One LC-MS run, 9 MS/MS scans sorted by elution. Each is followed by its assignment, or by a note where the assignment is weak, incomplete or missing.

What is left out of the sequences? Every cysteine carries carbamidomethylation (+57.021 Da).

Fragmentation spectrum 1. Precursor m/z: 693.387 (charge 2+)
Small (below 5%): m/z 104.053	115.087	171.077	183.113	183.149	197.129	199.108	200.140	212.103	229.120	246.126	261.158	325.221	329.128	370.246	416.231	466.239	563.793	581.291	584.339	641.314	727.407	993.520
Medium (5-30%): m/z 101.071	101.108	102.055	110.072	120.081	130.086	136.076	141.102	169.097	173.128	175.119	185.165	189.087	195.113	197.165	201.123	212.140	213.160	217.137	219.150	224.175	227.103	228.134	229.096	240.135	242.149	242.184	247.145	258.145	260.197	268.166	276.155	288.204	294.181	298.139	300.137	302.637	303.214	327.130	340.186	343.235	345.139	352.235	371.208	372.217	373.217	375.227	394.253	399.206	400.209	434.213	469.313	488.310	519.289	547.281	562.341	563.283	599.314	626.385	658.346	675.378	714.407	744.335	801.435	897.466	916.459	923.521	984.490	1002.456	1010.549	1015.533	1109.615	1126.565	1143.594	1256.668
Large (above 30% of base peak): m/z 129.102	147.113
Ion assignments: 147.113 y1+, 276.155 y2+, 375.227 y3+, 488.310 y4+, 714.407 y6+, 801.435 y7+, 916.459 y8+, 1015.533 y9+, 1143.594 y10+, 1256.668 y11+, 242.184 b2+, 370.246 b3+, 469.313 b4+, 584.339 b5+, 897.466 b8+, 1010.549 b9+, 1109.615 b10+, 129.102 y1-H2O+, 130.086 y1-NH3+, 258.145 y2-H2O+, 1126.565 y10-NH3+, 563.283 y10-H2O++, 563.793 y10-NH3++, 224.175 b2-H2O+, 352.235 b3-H2O+, 993.520 b9-NH3+, 101.108 a1+, 340.186 int PEL, 101.071 Q immonium, 102.055 E immonium
Likeliest peptide: KLQVDSPELVEK with an M+1 precursor - almost certain, 99%

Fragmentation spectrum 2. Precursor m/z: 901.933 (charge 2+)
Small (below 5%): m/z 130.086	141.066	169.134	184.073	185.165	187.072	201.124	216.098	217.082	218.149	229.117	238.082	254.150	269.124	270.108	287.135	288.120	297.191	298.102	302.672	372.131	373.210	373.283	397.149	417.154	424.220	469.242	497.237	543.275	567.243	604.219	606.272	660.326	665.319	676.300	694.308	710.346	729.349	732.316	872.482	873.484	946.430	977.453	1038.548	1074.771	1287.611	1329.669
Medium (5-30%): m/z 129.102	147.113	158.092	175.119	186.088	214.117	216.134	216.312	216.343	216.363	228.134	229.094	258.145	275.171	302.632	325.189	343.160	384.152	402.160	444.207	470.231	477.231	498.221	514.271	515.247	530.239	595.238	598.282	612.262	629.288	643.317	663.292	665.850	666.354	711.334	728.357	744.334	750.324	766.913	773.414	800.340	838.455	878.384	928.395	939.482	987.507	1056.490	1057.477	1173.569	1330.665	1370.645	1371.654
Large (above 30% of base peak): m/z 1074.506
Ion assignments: 147.113 y1+, 275.171 y2+, 477.231 y4+, 606.272 y5+, 663.292 y6+, 750.324 y7+, 878.384 y9+, 977.453 y10+, 1074.506 y11+, 1173.569 y12+, 1287.611 y13+, 186.088 b2+, 287.135 b3+, 402.160 b4+, 515.247 b5+, 629.288 b6+, 728.357 b7+, 129.102 y1-H2O+, 130.086 y1-NH3+, 258.145 y2-NH3+, 732.316 y7-H2O+, 1056.490 y11-H2O+, 1057.477 y11-NH3+, 269.124 b3-H2O+, 270.108 b3-NH3+, 384.152 b4-H2O+, 497.237 b5-H2O+, 498.221 b5-NH3+, 612.262 b6-NH3+, 710.346 b7-H2O+, 711.334 b7-NH3+, 158.092 a2+, 187.072 int GE, 201.124 int DL-CO, 214.117 int NV, 216.098 int GAS, 217.082 int TD, 228.134 int LN, 229.117 int DL, 254.150 int PVG, 288.120 int ATD, 325.189 int PVGA, 343.160 int DLN, 444.207 int TDLN, 469.242 int PVGASG
Likeliest peptide: NATDLNVPVGASGESDQK with an M+1 precursor - almost certain, 99%

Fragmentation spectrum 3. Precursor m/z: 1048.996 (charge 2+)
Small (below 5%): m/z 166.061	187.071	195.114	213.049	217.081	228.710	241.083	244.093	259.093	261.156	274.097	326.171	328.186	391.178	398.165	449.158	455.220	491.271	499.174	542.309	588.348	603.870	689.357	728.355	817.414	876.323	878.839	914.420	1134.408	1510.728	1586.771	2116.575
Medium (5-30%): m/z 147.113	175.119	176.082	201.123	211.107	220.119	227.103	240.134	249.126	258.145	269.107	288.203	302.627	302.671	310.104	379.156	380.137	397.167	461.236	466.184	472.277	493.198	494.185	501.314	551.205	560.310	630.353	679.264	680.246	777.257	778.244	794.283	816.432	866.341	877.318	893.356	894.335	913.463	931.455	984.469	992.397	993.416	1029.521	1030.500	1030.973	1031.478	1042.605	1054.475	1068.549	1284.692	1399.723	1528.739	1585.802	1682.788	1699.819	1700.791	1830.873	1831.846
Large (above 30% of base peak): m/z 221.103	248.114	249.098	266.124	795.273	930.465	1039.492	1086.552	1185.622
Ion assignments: 175.119 y1+, 288.203 y2+, 501.314 y5+, 630.353 y6+, 816.432 y8+, 930.465 y9+, 1029.521 y10+, 1086.552 y11+, 1185.622 y12+, 1284.692 y13+, 1399.723 y14+, 1528.739 y15+, 1585.802 y16+, 1699.819 y17+, 1830.873 y18+, 984.469 y19++, 266.124 b2+, 397.167 b3+, 1068.549 y11-H2O+, 1510.728 y15-H2O+, 1682.788 y17-NH3+, 248.114 b2-H2O+, 249.098 b2-NH3+, 379.156 b3-H2O+, 380.137 b3-NH3+, 493.198 b4-H2O+, 494.185 b4-NH3+, 551.205 b5-NH3+, 679.264 b6-H2O+, 680.246 b6-NH3+, 794.283 b7-H2O+, 795.273 b7-NH3+, 893.356 b8-H2O+, 894.335 b8-NH3+, 993.416 b9-NH3+, 1039.492 p-H2O++, 187.071 int GE, 241.083 int EE-H2O, 244.093 int EGG, 259.093 int EE, 269.107 int HM
Likeliest peptide: QHMNGEDVVGVNGEEGGVLR with an M+1 precursor - almost certain, 99%

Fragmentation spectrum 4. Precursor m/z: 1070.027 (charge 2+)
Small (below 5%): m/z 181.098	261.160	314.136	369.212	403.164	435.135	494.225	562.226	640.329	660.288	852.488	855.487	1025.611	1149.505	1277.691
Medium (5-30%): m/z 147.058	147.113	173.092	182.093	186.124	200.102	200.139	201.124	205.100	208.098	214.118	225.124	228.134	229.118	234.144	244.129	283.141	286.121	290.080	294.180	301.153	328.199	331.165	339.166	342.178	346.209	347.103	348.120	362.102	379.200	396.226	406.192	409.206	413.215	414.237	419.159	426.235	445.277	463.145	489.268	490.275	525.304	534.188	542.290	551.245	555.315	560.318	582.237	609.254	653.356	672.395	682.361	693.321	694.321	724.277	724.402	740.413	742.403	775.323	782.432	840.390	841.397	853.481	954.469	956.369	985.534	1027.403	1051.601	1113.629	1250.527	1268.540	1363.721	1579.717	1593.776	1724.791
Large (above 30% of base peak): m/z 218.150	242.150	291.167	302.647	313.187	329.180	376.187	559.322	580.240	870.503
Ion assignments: 147.113 y1+, 218.150 y2+, 346.209 y3+, 445.277 y4+, 559.322 y5+, 672.395 y6+, 870.503 y8+, 985.534 y9+, 1113.629 y10+, 1363.721 y12+, 682.361 y12++, 1593.776 y14+, 1724.791 y15+, 242.150 b2+, 313.187 b3+, 414.237 b4+, 775.323 b7+, 1268.540 b11+, 1579.717 b14+, 200.139 y2-H2O+, 201.124 y2-NH3+, 328.199 y3-H2O+, 329.180 y3-NH3+, 542.290 y5-NH3+, 852.488 y8-H2O+, 853.481 y8-NH3+, 225.124 b2-NH3+, 396.226 b4-H2O+, 1250.527 b11-H2O+, 173.092 int AT, 186.124 int NV-CO, 200.102 int QA, 214.118 int NV, 228.134 int IN, 244.129 int KD, 283.141 int QAT-H2O, 301.153 int QAT, 314.136 int DPT, 342.178 int NVQ, 348.120 int TMD, 362.102 int MDD, 379.200 int SYK, 413.215 int NVQA, 419.159 int ATMD, 426.235 int PTIN, 494.225 int DSYK, 525.304 int PTINV
Likeliest peptide: LQATMDDSYKDPTINVQAK with an M+1 precursor - almost certain, 99%

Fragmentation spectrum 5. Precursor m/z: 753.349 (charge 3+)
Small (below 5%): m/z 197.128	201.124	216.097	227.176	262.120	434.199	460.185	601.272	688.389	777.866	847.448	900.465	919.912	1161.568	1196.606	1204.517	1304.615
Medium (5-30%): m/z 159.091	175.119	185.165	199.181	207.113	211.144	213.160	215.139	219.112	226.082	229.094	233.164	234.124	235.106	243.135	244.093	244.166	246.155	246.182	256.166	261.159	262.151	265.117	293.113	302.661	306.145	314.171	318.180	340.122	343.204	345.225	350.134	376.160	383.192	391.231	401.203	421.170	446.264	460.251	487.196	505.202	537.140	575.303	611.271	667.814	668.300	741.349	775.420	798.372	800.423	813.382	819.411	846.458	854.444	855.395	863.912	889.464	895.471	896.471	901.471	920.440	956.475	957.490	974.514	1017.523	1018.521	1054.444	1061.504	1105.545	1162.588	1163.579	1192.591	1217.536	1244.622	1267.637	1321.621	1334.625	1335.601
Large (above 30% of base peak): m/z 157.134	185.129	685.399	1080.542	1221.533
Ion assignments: 175.119 y1+, 246.155 y2+, 345.225 y3+, 460.251 y4+, 685.399 y6+, 343.204 y6++, 800.423 y7+, 901.471 y8+, 1061.504 y9+, 1221.533 y10+, 611.271 y10++, 1334.625 y11+, 667.814 y11++, 741.349 y12++, 798.372 y13++, 855.395 y14++, 919.912 y15++, 185.129 b2+, 256.166 b3+, 1204.517 y10-NH3+, 157.134 a2+, 207.113 int AY-CO, 216.097 int EN-CO, 226.082 int EN-H2O, 229.094 int NN, 233.164 int FI-CO, 234.124 int NF-CO, 235.106 int AY, 244.093 int EN, 261.159 int FI, 262.120 int NF, 265.117 int YE-CO, 293.113 int YE, 306.145 int AAY, 376.160 int NNF, 505.202 int ENNF, 537.140 int CCTD
Likeliest peptide: LAAYENNFICCTDPKDVAR with an M+1 precursor - almost certain, 99%

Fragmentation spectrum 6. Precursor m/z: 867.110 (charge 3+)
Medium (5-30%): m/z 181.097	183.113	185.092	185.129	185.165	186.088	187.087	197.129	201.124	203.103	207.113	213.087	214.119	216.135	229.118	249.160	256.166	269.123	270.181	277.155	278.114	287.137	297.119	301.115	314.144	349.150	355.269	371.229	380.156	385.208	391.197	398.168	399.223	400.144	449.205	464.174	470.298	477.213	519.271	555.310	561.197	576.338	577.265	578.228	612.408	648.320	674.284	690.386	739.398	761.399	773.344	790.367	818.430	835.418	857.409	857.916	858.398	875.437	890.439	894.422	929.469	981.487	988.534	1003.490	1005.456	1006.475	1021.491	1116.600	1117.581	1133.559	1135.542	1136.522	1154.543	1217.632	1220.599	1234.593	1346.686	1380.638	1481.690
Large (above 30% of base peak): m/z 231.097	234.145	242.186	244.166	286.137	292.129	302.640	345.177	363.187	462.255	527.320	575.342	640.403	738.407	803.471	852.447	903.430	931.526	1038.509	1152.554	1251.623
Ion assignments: 234.145 y2+, 363.187 y3+, 462.255 y4+, 575.342 y5+, 738.407 y6+, 852.447 y7+, 981.487 y8+, 1038.509 y9+, 1152.554 y10+, 1251.623 y11+, 242.186 b2+, 355.269 b3+, 470.298 b4+, 527.320 b5+, 640.403 b6+, 803.471 b7+, 931.526 b8+, 988.534 b9+, 1116.600 b10+, 1346.686 b12+, 216.135 y2-H2O+, 345.177 y3-H2O+, 835.418 y7-NH3+, 1021.491 y9-NH3+, 1135.542 y10-NH3+, 1234.593 y11-NH3+, 1003.490 b18-NH3++, 612.408 a6+, 186.088 int QG, 201.124 int LD-CO, 203.103 int TE-CO, 213.087 int TE-H2O, 214.119 int VN, 229.118 int LD, 231.097 int TE, 249.160 int LY-CO, 269.123 int GQT-H2O, 277.155 int LY, 278.114 int NY, 286.137 int LDG, 287.137 int GQT, 292.129 int YQ, 301.115 int NGE, 314.144 int QGQ, 349.150 int YQG, 391.197 int NYL, 399.223 int LDGL, 449.205 int DGLY, 464.174 int GENY, 477.213 int YQGQ
Likeliest peptide: LKLDGLYQGQTEVNGENYLVESK with an M+2 precursor - almost certain, 99%

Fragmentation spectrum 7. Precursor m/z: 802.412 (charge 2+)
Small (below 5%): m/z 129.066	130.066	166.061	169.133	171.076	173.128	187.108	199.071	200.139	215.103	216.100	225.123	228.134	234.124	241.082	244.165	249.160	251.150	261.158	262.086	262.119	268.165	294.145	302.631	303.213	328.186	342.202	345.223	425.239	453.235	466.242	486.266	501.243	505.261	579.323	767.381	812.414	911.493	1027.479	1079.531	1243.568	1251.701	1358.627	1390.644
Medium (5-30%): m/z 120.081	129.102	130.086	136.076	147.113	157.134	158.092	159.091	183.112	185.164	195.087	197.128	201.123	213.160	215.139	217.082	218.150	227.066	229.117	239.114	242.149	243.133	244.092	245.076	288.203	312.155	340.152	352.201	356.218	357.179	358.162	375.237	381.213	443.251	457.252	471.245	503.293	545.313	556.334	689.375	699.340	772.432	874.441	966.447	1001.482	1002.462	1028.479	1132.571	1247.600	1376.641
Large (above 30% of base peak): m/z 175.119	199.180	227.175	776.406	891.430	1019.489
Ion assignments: 175.119 y1+, 288.203 y2+, 375.237 y3+, 503.293 y4+, 689.375 y5+, 776.406 y6+, 891.430 y7+, 1019.489 y8+, 1132.571 y9+, 1247.600 y10+, 1376.641 y11+, 227.175 b2+, 356.218 b3+, 471.245 b4+, 158.092 y1-NH3+, 486.266 y4-NH3+, 1001.482 y8-H2O+, 1002.462 y8-NH3+, 501.243 y8-H2O++, 1358.627 y11-H2O+, 453.235 b4-H2O+, 199.180 a2+, 443.251 a4+, 173.128 int SL-CO, 183.112 int SL-H2O, 201.123 int SL, 215.139 int LE-CO, 217.082 int ED-CO, 225.123 int LE-H2O, 227.066 int ED-H2O, 229.117 int DI, 242.149 int IQ, 243.133 int LE, 244.092 int QD, 245.076 int ED, 340.152 int LED-H2O, 357.179 int DIQ, 358.162 int LED, 159.091 W immonium
Likeliest peptide: LLEDIQDSWQSLR with an M+1 precursor - almost certain, 99%

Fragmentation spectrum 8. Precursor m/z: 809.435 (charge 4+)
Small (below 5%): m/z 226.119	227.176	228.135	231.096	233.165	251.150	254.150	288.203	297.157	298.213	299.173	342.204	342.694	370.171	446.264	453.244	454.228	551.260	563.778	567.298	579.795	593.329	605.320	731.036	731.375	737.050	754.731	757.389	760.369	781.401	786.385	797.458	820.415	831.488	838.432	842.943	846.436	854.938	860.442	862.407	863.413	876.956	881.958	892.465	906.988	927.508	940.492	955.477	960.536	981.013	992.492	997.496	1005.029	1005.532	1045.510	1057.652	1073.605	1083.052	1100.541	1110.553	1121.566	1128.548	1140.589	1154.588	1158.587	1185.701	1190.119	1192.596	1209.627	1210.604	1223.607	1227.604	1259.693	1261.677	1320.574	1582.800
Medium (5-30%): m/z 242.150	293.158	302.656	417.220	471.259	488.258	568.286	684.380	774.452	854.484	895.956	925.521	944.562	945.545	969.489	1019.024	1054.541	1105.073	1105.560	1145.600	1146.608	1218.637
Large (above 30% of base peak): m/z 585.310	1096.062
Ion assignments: 417.220 y4+, 488.258 y5+, 585.310 y6+, 293.158 y6++, 684.380 y7+, 342.694 y7++, 797.458 y8+, 854.484 y9+, 925.521 y10+, 231.096 b2+, 1128.548 b10+, 1227.604 b11+, 1582.800 b14+, 860.442 b15++, 895.956 b16++, 969.489 b17++, 1019.024 b18++, 1054.541 b19++, 1105.073 b20++, 737.050 b20+++, 1154.588 b21++, 1190.119 b22++, 1218.637 b23++, 568.286 y6-NH3+, 1110.553 b10-H2O+, 1209.627 b11-H2O+, 1210.604 b11-NH3+, 1096.062 b20-H2O++, 1145.600 b21-H2O++, 226.119 int PAG, 228.135 int VAG, 242.150 int LQ, 297.157 int PAGA, 342.204 int LEV
Likeliest peptide: TESVERPSLEVLQNHAFVATVAGLVPAGANR with an M+2 precursor - almost certain, 99%

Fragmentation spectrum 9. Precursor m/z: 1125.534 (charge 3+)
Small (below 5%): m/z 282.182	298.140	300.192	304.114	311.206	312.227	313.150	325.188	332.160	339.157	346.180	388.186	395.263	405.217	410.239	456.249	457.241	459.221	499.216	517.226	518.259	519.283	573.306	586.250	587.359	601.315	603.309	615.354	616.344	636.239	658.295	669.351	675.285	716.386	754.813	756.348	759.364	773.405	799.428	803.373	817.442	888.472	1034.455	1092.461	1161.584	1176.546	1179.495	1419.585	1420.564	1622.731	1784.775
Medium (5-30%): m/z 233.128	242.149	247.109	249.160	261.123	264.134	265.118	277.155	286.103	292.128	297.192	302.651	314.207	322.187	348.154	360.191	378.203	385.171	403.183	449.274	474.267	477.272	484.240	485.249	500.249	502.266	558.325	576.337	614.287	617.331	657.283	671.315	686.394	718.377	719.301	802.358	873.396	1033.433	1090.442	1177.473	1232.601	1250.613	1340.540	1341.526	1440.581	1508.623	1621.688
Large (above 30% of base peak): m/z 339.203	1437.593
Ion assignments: 322.187 y2+, 485.249 y3+, 614.287 y4+, 671.315 y5+, 802.358 y6+, 873.396 y7+, 1033.433 y8+, 1090.442 y9+, 1177.473 y10+, 1340.540 y11+, 1437.593 y12+, 719.301 y12++, 1508.623 y13+, 754.813 y13++, 1621.688 y14+, 1784.775 y15+, 265.118 b2+, 378.203 b3+, 477.272 b4+, 576.337 b5+, 1250.613 b13+, 1419.585 y12-H2O+, 1420.564 y12-NH3+, 247.109 b2-H2O+, 360.191 b3-H2O+, 558.325 b5-H2O+, 716.386 b7-H2O+, 817.442 b8-H2O+, 888.472 b9-H2O+, 1161.584 b12-H2O+, 1232.601 b13-H2O+, 449.274 a4+, 233.128 int PY-CO, 242.149 int LQ, 249.160 int YL-CO, 261.123 int PY, 264.134 int QY-CO, 277.155 int YL, 282.182 int APL, 292.128 int QY, 312.227 int IVV, 314.207 int TIV, 332.160 int APY, 339.203 int PLQ, 348.154 int PYS, 410.239 int APLQ, 502.266 int PLQY, 636.239 int PYSGCA
Likeliest peptide: YTIVVSATASDAAPLQYLAPYSGCAMGEYFR with an M+2 precursor - more likely than not, 80%; alternatively YTIVVSATASDAAPLQ(+0.98)YLAPYSGCAMGEYFR with an M+1 precursor - less likely, 20%

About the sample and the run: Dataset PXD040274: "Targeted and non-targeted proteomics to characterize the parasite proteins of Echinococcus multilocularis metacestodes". The sample material stems from Echinococcus multilocularis. Sample details: material: metacestode vesicle tissue; method: nanoLC C18, Q Exactive, data-dependent label-free. enzyme=trypsin. Peptide fragmentation: HCD.